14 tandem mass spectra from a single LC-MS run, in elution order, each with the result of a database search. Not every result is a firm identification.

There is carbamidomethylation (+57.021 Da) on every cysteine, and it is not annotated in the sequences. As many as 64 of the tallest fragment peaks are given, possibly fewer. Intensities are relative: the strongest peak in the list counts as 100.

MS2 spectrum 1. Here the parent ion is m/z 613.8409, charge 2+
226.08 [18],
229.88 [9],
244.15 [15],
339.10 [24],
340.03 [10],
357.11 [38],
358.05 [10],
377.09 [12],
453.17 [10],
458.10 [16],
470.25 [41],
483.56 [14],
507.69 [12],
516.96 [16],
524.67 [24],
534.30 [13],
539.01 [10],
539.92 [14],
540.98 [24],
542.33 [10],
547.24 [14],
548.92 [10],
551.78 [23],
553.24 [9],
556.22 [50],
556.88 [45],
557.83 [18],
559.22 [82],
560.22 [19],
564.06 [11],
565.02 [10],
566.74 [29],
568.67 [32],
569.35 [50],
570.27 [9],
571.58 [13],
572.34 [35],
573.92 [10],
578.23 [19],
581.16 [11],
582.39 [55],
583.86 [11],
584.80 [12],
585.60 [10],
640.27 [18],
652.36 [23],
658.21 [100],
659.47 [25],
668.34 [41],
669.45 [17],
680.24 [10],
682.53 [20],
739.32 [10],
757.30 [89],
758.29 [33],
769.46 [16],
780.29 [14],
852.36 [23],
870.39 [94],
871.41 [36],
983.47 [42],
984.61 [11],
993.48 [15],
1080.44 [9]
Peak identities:
458.10  y4
559.22  y5
658.21  y6
757.30  y7
870.39  y8
983.47  y9
556.22  y10++
244.15  b2
357.11  b3
470.25  b4
569.35  b5
668.34  b6
769.46  b7
993.48  b9
1080.44  b10
739.32  y7-H2O
852.36  y8-H2O
226.08  b2-H2O
339.10  b3-H2O
453.17  b4-NH3
358.05  b3 isotope
560.22  y5 isotope
570.27  b5 isotope
669.45  b6 isotope
758.29  y7 isotope
871.41  y8 isotope
984.61  y9 isotope
Putative peptide: DKILVVTSHSQ
P(correct): 99%
Other possibilities: n/a
Modifications: none
Chemical formula: C53H91N15O18
Taxon: Schizosaccharomyces pombe
Observed mass: 1225.667 Da

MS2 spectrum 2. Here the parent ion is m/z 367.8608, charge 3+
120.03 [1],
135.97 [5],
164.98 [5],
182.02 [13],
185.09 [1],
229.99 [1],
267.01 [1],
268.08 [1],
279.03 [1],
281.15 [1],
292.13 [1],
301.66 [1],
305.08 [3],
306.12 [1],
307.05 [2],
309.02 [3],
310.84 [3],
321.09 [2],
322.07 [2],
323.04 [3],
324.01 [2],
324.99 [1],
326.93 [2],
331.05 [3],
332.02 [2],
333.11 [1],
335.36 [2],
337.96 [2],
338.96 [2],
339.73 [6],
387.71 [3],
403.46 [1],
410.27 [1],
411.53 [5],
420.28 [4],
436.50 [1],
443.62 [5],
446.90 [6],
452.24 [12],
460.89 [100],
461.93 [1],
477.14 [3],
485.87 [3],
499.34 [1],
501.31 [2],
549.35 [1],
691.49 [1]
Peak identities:
182.02  y1
305.08  b6++
411.53  b8++
460.89  b9++
452.24  b9-NH3++ or b9-H2O++
135.97  Y immonium
Putative peptide: DNGKHGLVVY
P(correct): 90%
Other possibilities: n/a
Modifications: none
Chemical formula: C49H76N14O15
Taxon: Schizosaccharomyces pombe
Observed mass: 1100.561 Da

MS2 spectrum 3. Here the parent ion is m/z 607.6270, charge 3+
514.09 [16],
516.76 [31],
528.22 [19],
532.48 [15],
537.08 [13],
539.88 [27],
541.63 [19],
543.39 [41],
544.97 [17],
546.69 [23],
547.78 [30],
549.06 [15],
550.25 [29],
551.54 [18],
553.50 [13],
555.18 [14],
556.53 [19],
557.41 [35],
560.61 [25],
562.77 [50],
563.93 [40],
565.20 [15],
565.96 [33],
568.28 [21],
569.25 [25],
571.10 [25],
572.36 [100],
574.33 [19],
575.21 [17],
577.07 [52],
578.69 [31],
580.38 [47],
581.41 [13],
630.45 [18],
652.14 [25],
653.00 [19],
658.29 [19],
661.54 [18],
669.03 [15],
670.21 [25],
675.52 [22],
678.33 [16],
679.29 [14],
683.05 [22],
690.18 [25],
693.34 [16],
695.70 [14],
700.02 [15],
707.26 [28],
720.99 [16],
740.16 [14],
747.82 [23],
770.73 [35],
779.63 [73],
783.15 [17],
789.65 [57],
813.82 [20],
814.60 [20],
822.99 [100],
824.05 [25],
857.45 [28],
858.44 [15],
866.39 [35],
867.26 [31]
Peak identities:
789.65  y14++
779.63  b13++
822.99  b14++
866.39  b15++ or b7-H2O
Putative peptide: DKFAKM(+15.99)FIERGSMSSA
P(correct): 70%
Other possibilities: DKFAKMFIERGSM(+15.99)SSA, probability 20%
Taxon: Schizosaccharomyces pombe
Observed mass: 1819.859 Da

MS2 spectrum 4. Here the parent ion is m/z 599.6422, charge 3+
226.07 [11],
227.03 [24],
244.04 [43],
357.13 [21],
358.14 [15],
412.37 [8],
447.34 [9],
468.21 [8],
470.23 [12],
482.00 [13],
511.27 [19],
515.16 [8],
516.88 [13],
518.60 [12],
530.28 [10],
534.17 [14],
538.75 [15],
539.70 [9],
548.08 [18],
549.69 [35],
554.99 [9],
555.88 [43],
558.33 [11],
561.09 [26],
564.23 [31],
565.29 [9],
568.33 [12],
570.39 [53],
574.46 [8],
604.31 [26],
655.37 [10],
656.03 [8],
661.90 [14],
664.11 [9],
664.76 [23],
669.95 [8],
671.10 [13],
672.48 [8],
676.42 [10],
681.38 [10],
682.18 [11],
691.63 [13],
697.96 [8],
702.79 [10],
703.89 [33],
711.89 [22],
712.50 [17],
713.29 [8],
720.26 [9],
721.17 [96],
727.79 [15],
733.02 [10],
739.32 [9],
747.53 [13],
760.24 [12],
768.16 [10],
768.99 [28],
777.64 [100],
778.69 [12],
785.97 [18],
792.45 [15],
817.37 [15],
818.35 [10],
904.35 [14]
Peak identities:
358.14  y3
604.31  y5
817.37  y7
904.35  y8
664.76  y12++
721.17  y13++
777.64  y14++
244.04  b2
357.13  b3
470.23  b4
655.37  b6
792.45  b7
447.34  b8++
671.10  b12++
785.97  b14++
226.07  b2-H2O
227.03  y2 or b2-NH3
818.35  y7 isotope
Putative peptide: DQILKGHTSNVFVMHA
P(correct): 99%
Other possibilities: n/a
Modifications: none
Chemical formula: C79H125N23O23S
Taxon: Schizosaccharomyces pombe
Observed mass: 1795.905 Da

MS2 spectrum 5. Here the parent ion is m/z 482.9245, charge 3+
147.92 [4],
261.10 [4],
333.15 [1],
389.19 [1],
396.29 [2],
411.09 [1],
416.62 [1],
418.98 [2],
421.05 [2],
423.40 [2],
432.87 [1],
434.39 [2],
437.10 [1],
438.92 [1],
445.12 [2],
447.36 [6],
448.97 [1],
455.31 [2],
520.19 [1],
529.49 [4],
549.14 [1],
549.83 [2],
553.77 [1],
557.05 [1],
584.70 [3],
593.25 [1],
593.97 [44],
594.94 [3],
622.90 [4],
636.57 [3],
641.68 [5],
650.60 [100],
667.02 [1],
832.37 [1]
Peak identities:
147.92  y1
261.10  y2
529.49  b9++
593.97  b10++
650.60  b11++
Putative peptide: DKRGNPILYELE
P(correct): 90%
Other possibilities: n/a
Modifications: none
Chemical formula: C64H103N17O21
Taxon: Schizosaccharomyces pombe
Observed mass: 1445.752 Da

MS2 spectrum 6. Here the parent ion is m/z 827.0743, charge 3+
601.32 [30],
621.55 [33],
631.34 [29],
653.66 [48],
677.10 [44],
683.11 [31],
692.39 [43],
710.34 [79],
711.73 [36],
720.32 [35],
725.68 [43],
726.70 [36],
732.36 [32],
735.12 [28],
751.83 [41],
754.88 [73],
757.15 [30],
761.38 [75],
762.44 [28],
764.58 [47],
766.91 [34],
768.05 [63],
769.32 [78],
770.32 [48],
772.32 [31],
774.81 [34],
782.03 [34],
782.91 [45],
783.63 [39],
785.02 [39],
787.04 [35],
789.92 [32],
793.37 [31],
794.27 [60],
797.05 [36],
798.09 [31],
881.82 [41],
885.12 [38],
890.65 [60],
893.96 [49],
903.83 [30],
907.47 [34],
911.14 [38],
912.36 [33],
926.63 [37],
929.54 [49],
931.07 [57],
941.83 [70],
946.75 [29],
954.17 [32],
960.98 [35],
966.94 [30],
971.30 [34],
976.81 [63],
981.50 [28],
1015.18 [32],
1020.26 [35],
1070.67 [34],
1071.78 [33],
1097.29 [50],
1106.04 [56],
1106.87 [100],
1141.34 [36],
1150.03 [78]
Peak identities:
768.05  b13++
976.81  b17++
1020.26  b18++
1070.67  b19++
1106.04  b20++
Putative peptide: DKLTQDDRNTYALKAFASTASY
P(correct): 90%
Other possibilities: n/a
Modifications: none
Chemical formula: C108H167N29O38
Taxon: Schizosaccharomyces pombe
Observed mass: 2478.201 Da

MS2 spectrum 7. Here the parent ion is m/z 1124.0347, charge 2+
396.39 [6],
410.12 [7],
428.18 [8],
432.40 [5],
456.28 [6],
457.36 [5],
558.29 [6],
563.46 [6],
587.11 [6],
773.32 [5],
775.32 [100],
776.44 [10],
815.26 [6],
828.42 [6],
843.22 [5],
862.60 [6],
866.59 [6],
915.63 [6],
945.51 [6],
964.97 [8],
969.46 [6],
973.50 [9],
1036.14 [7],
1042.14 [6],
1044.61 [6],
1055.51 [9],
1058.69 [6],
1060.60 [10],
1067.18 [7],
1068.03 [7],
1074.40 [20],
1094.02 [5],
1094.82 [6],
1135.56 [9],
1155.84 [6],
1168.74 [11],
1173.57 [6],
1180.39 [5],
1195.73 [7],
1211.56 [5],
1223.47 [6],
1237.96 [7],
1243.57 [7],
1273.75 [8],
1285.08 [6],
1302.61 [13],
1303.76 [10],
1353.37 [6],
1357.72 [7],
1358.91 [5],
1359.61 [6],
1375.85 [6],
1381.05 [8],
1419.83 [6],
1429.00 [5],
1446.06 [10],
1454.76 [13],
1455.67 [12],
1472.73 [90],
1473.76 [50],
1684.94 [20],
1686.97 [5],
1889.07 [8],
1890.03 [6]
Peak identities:
775.32  y7
1074.40  y10
558.29  b5
973.50  b10
1044.61  b11
1173.57  b12
1302.61  b13
1359.61  b14
1472.73  b15
1684.94  b17
1357.72  y13-H2O
1454.76  b15-H2O
773.32  a8
776.44  y7 isotope
1303.76  b13 isotope
1358.91  y13-H2O isotope
1473.76  b15 isotope
Putative peptide: DKDAKVGSATAEEGIPDGWMGL
P(correct): 99%
Other possibilities: n/a
Modifications: none
Chemical formula: C96H151N25O35S
Taxon: Schizosaccharomyces pombe
Observed mass: 2246.055 Da

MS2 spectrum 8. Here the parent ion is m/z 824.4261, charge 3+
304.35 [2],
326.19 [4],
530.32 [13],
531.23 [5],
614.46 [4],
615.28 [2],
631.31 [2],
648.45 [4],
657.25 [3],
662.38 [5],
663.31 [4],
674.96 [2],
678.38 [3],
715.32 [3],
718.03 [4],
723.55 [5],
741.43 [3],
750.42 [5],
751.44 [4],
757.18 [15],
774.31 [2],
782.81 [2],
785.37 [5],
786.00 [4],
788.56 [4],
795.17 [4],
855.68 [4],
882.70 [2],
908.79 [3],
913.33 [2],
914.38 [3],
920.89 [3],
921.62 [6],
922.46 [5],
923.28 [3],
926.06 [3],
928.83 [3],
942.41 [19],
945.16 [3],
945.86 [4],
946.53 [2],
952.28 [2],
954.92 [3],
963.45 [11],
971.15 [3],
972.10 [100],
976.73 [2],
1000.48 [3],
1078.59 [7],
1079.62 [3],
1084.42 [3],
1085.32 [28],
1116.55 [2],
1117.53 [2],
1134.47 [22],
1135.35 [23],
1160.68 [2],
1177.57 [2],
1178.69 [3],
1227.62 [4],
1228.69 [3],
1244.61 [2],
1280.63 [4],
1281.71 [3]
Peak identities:
304.35  y2
530.32  y4
631.31  y5
1116.55  y9
1244.61  y10
954.92  y17++
1178.69  y21++
662.38  b6
1000.48  b10
678.38  b13++
855.68  b16++
1134.47  b21++
741.43  b7-H2O
963.45  b18-NH3++
531.23  y4 isotope
Putative peptide: DVYGKVPGALNIKPEQMTPEVW
P(correct): 99%
Other possibilities: n/a
Modifications: none
Chemical formula: C113H175N27O33S
Taxon: Schizosaccharomyces pombe
Observed mass: 2470.256 Da

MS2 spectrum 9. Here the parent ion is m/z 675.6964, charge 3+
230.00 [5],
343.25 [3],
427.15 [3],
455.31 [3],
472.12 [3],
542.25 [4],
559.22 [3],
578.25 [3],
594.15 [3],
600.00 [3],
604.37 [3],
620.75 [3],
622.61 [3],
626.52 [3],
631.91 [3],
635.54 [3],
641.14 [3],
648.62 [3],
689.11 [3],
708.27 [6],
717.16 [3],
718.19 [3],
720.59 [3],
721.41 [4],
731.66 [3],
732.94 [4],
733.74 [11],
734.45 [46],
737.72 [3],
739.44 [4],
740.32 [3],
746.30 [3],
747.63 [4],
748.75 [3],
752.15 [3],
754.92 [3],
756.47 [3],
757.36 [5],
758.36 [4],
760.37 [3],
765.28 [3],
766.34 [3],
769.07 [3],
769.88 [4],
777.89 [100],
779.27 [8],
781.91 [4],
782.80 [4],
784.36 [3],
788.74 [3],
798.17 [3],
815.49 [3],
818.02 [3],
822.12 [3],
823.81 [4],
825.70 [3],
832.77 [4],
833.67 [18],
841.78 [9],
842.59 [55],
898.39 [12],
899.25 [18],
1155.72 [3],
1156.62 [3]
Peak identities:
604.37  y5
1155.72  y10
733.74  y13++
777.89  y14++
841.78  y15++
898.39  y16++
230.00  b2
343.25  b3
472.12  b4
559.22  b5
542.25  b5-NH3
1156.62  y10 isotope
Putative peptide: DNLESPVDPELVISELKK
P(correct): 90%
Other possibilities: n/a
Modifications: none
Chemical formula: C89H149N21O32
Taxon: Schizosaccharomyces pombe
Observed mass: 2024.067 Da

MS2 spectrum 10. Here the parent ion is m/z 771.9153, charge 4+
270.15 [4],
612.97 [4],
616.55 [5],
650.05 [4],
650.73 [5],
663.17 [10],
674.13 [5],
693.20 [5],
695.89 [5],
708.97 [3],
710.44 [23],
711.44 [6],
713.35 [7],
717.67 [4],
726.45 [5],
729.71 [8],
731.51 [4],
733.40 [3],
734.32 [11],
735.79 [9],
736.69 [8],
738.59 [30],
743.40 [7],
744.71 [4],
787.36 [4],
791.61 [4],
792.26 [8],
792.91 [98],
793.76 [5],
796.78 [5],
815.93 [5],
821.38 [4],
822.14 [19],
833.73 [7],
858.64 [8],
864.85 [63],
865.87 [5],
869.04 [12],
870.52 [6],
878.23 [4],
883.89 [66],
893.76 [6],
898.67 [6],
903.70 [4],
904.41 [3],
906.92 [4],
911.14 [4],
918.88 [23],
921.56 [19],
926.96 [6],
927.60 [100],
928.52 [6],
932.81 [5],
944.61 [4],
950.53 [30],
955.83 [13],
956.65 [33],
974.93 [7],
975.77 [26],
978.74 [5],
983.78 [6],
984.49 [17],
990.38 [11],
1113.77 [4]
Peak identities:
869.04  b15++
918.88  b16++
735.79  b19+++
792.91  b21+++
864.85  b23+++
883.89  b24+++
927.60  b25+++
956.65  b26+++
Putative peptide: DLNNAREISRHIVFAVLKQAVSEGMSTV
P(correct): 90%
Other possibilities: n/a
Modifications: none
Chemical formula: C133H222N40O42S
Taxon: Schizosaccharomyces pombe
Observed mass: 3083.632 Da

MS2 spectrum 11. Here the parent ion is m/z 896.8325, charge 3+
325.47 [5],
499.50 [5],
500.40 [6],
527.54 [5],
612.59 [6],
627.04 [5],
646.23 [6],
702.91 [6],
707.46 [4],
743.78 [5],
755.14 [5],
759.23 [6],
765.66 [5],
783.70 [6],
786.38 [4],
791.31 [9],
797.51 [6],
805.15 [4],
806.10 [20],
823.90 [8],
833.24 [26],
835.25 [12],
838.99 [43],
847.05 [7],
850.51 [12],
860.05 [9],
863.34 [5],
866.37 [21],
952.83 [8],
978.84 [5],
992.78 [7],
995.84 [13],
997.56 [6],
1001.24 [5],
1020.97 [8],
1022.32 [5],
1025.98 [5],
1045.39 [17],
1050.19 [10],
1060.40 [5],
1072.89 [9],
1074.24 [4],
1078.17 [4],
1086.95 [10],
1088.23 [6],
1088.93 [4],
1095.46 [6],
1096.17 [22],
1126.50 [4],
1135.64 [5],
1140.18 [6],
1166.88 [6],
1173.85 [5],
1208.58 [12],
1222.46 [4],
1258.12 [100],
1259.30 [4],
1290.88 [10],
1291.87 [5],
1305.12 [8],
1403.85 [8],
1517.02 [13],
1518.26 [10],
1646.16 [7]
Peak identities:
499.50  y5
786.38  y8
835.25  y24+++
1290.88  b13
646.23  b13++
1403.85  b14
1517.02  b15
759.23  b15++
1646.16  b16
1045.39  b20++
1208.58  b23++
1258.12  b24++
838.99  b24+++
791.31  y23-H2O+++
1173.85  b12-H2O
1086.95  b21-H2O++
806.10  y15++ or b23+++
833.24  b24-H2O+++ or b24-NH3+++
1291.87  b13 isotope
Putative peptide: DAILAIATAHTLVLLEQEGETPKVVG
P(correct): 90%
Other possibilities: n/a
Modifications: none
Chemical formula: C120H202N30O39
Taxon: Schizosaccharomyces pombe
Observed mass: 2687.476 Da

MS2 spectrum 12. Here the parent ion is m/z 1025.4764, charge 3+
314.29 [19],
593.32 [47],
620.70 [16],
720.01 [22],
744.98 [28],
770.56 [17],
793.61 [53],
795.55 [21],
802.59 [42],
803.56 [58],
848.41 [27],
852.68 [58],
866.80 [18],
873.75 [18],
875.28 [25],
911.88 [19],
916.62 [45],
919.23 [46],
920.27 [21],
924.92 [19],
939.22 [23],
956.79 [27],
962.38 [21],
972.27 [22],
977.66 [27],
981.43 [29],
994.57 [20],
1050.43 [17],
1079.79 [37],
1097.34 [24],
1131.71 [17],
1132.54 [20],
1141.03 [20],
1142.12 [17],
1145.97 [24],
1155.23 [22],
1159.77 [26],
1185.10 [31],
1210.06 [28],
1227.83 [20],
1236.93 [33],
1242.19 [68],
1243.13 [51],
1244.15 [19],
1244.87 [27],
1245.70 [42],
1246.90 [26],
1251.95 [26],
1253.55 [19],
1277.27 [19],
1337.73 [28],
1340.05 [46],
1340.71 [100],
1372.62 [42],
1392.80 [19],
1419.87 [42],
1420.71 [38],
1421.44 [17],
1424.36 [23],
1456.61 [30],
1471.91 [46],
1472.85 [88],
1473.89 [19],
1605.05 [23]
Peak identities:
593.32  y5
802.59  y13++
1244.87  y21++
1131.71  b11
866.80  b16++
1340.05  b24++
1419.87  b25++
1372.62  b13 or y24++
Putative peptide: DESAAIEAMNVLQVPYEKYNTDPVCAF
P(correct): 90%
Other possibilities: n/a
Modifications: only the fixed ones
Chemical formula: C135H204N32O46S2
Taxon: Schizosaccharomyces pombe
Observed mass: 3073.407 Da

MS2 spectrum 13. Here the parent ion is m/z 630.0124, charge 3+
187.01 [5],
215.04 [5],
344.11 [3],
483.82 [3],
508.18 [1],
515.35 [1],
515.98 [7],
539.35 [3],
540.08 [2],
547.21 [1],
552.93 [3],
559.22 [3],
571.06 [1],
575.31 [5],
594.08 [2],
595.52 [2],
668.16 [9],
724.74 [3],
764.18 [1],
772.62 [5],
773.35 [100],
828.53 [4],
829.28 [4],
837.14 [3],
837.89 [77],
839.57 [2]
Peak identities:
539.35  y10++
668.16  y12++
724.74  y13++
773.35  y14++
515.98  y14+++
837.89  y15++
215.04  b2
344.11  b3
828.53  y15-H2O++
Putative peptide: DVEPIWATIFAKALEGK
P(correct): 90%
Other possibilities: n/a
Modifications: none
Chemical formula: C89H138N20O25
Observed mass: 1887.015 Da

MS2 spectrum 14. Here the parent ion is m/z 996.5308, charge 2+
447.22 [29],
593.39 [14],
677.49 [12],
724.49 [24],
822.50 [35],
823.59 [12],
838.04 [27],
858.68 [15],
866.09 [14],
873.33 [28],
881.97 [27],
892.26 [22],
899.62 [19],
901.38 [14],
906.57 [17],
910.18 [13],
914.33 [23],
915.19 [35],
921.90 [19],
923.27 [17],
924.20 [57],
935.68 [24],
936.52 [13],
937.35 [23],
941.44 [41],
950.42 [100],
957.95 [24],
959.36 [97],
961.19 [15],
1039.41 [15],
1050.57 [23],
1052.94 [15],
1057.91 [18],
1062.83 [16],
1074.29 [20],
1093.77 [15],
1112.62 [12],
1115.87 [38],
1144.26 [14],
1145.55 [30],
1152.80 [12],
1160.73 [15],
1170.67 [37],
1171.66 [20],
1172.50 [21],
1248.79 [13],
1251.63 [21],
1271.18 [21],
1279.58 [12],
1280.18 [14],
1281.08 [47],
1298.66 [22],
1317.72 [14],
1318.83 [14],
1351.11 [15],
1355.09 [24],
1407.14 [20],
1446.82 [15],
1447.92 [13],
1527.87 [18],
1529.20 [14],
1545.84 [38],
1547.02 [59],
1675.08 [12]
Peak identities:
447.22  y5
822.50  y8
935.68  y9
1170.67  b11
1317.72  b12
1545.84  b14
959.36  b18++
724.49  b7-H2O
1527.87  b14-H2O
1446.82  b13 or y14-H2O
823.59  y8 isotope
936.52  y9 isotope
1171.66  b11 isotope
1318.83  b12 isotope
Putative peptide: DVSLLTIEEGIFEVKATAG
P(correct): 90%
Other possibilities: n/a
Modifications: none
Chemical formula: C89H146N20O31
Observed mass: 1991.047 Da

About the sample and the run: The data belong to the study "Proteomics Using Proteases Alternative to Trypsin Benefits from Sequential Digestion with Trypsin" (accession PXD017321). Source organism: Schizosaccharomyces pombe OY26. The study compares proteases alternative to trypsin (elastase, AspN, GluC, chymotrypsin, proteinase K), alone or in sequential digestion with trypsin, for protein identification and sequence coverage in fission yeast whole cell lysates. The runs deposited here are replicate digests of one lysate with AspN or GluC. Experimental condition: strain: oy26; material: whole cell lysate; extract: in-gel digest with AspN. Protein digestion was performed with Asp-N. Recorded with CID fragmentation (instrument: LTQ Orbitrap Elite). Fragment masses are of low resolution, good to about 0.5 m/z.